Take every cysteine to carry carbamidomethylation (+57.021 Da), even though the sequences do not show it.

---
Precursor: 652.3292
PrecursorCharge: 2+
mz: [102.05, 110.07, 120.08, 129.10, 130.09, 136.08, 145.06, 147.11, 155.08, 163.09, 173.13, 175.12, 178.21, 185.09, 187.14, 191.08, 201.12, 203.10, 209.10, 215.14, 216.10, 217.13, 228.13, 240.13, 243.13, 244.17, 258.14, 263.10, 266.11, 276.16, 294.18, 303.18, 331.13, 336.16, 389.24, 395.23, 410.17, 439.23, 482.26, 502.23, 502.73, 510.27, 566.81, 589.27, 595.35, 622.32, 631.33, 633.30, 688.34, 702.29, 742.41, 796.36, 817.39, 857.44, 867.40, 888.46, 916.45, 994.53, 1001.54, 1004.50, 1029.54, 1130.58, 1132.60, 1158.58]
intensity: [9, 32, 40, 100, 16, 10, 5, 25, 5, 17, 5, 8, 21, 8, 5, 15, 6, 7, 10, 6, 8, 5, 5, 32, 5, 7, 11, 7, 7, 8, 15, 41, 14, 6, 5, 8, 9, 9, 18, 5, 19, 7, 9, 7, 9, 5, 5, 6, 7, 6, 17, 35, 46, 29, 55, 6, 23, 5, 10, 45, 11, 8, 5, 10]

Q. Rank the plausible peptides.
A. [Acetyl]-EKFDFLSTFK
Chance of being right: 99%

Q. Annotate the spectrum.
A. 147.11 is y1 | 294.18 is y2 | 395.23 is y3 | 482.26 is y4 | 595.35 is y5 | 742.41 is y6 | 857.44 is y7 | 1004.50 is y8 | 1132.60 is y9 | 566.81 is y9++ | 129.10 is y1-H2O | 130.09 is y1-NH3 | 336.16 is internal STF | 410.17 is internal FDF | 102.05 is E immonium | 120.08 is F immonium

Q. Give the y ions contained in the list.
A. y1, y2, y3, y4, y5, y6, y7, y8 and y9.

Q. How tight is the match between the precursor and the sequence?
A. The deviation from the calculated m/z of 652.3321 is -4.4 ppm.